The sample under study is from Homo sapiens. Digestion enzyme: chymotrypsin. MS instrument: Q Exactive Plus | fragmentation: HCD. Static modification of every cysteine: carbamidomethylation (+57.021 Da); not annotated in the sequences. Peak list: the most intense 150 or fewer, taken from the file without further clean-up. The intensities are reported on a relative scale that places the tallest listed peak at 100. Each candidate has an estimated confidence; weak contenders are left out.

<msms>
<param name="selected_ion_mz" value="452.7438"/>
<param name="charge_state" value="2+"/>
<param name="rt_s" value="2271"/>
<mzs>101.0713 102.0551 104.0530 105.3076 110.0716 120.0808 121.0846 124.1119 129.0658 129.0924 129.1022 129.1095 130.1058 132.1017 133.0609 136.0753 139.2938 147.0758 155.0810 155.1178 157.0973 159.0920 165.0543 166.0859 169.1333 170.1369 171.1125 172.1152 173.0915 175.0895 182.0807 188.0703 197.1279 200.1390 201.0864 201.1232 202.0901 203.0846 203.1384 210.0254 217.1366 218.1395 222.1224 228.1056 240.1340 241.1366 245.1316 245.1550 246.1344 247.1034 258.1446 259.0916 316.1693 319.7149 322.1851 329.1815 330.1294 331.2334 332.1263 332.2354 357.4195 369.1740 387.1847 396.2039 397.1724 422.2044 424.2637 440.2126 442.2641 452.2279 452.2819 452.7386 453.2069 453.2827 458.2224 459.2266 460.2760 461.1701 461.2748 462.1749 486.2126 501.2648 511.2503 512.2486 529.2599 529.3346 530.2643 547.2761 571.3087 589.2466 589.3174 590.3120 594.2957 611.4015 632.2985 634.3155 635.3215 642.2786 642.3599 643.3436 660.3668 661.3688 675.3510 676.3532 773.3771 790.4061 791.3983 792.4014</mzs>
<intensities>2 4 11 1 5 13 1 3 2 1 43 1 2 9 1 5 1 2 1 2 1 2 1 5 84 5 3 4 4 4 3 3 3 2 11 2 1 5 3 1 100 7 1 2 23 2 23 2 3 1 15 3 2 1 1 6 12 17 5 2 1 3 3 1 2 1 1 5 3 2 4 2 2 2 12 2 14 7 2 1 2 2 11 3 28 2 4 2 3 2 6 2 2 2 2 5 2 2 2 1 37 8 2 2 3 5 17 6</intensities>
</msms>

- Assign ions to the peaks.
  y1 +L 132.1017, y2 +A 203.1384, y3 +K 331.2334, y4 +E 460.2760, y5 +E 589.3174, y7 +MA 791.3983, y7++ 396.2039, b2 +IM 245.1316, b3 +A 316.1693, b7 773.3771, y4-H2O 442.2641, y5-H2O 571.3087, a2 217.1366, internal EKA 329.1815, internal AEE 330.1294, internal MAE 332.1263, internal EEK-H2O 369.1740, internal EEK 387.1847, internal AEEK 458.2224, internal MAEE 461.1701, immonium E 102.0551, immonium M 104.0530, a2 M+1 218.1395, b2 M+1 246.1344, y3 M+1 332.2354, internal AEEK M+1 459.2266, y4 M+1 461.2748, internal MAEE M+1 462.1749, y7 M+1 792.4014

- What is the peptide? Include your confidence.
  IMAEEKAL
Confidence: 0.99
Not ruled out: none

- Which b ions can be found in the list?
  b2, b3 and b7.